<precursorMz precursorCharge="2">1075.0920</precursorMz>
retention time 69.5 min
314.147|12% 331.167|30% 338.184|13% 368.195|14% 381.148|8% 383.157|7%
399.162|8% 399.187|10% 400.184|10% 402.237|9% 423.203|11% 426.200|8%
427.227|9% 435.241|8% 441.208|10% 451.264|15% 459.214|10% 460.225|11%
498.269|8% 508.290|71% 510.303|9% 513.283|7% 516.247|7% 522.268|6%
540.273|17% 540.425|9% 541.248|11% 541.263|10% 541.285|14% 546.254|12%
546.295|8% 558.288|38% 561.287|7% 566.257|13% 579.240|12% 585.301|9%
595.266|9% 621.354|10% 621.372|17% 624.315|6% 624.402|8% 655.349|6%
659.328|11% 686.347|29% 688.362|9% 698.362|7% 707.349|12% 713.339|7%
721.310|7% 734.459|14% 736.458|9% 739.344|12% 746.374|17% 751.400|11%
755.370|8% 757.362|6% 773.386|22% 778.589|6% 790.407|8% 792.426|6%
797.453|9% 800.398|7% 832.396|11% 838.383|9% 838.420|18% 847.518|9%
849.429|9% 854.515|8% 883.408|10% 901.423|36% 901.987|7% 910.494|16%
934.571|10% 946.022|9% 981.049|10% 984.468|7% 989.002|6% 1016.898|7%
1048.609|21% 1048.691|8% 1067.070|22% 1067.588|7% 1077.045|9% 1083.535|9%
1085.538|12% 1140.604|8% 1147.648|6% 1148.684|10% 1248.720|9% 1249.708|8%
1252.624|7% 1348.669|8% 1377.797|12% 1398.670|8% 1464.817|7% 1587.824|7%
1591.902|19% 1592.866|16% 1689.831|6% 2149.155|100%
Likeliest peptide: STAAQVQSGATVNSLLLGIYR
Match probability: 0.99
PTMs: none
Precursor mass error: +7.2 ppm
Matched intensity: 44%
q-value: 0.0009
From protein: F-ATPase protein 6 (ATP6, Q8H762)
Residues: 108-128
Taxon: Chlamydomonas reinhardtii
Precursor neutral mass: 2148.169 Da
Specificity: one end was not made by the enzyme
Order not fixed by the main ion series: S1-T2, G9-A10, T11-V12, S14-L15, Y20-R21
Matched peaks: precursor (2149.16), y4 (508.29), b6 (558.29), b10 (901.42), b4 (331.17), b7 (686.35), b8 (773.39), y9 (1048.61), y15 (1591.90), b6-H2O (540.27), y5 (621.37), y3 (451.26), y6 (734.46), y2 (338.18), y8 (934.57), b5 (459.21), b6-NH3 (541.26), b5-H2O (441.21), y19²⁺ (981.05), y11 (1248.72), AQVQ internal (427.23), b12-H2O (1083.54), b8-H2O (755.37), b15-NH3 (1398.67), b11-H2O (984.47)

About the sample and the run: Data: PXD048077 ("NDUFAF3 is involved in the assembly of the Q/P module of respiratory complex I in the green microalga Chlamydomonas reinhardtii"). Sample source (organism): Chlamydomonas reinhardtii. The peptides result from digestion with trypsin. The measurements were made on Q Exactive.